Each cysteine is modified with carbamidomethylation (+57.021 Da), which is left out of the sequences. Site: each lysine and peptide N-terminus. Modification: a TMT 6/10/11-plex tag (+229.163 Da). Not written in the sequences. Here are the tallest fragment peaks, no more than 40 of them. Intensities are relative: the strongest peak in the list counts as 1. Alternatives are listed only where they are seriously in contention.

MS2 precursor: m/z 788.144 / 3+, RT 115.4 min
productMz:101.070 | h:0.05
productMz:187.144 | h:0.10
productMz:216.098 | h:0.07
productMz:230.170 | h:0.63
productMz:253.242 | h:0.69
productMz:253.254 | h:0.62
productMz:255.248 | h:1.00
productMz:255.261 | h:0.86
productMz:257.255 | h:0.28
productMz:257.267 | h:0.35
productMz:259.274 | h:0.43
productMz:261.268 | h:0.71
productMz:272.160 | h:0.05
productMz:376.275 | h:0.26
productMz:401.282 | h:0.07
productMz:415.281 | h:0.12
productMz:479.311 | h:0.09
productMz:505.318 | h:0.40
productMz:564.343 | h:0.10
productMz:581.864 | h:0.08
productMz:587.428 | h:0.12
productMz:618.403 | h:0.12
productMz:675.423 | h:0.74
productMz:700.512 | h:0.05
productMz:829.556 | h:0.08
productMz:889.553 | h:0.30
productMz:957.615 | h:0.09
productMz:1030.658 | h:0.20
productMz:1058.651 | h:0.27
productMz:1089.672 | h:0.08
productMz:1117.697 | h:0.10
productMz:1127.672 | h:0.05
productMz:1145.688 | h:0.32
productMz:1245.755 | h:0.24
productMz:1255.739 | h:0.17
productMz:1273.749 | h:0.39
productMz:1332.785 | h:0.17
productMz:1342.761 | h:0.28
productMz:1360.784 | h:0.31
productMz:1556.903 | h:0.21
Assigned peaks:
- 675.423: y4
- 230.170: cleaved tag
- 505.318: y2
- 1273.749: b7
- 1145.688: b6
- 1360.784: b8
- 889.553: y6
- 1342.761: b8-H2O
- 1058.651: b5
- 376.275: y1
- 1245.755: a7
- 1556.903: b10-H2O
- 1332.785: a8
- 1255.739: b7-H2O
- 618.403: y3
- 415.281: b3^2
- 587.428: b1
- 1117.697: a6
- 564.343: b6-H2O^2
- 479.311: b4^2
- 957.615: b4
- 1089.672: y8
- 829.556: b3
- 216.098: int. SQ
- 272.160: int. TLG
- 1127.672: b6-H2O
- 700.512: b2
- 101.070: imm(Q)
Proposed sequence: KLEQTSQSLTLGIEK, 0.99
Modified residues: only the fixed ones
Bond coverage: 13 of 14
Protein: Neutral alpha-glucosidase AB (MGAL_10B088361, A0A8B6E2Z9)
Residues: 125-139
Species: Mytilus galloprovincialis
Observed mass: 2361.410 Da

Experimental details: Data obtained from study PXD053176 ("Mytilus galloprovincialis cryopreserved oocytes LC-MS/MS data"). Sample organism: Mytilus galloprovincialis. The sample: material: oocytes; multiplexed conditions: seawater control, DMSO 1.5 M, ethylene glycol 1.5 M, each cryoprotectant with flash freezing or monitored slow freezing; fraction: 7. Digestion of the proteins employed trypsin. Run on LTQ Orbitrap Elite.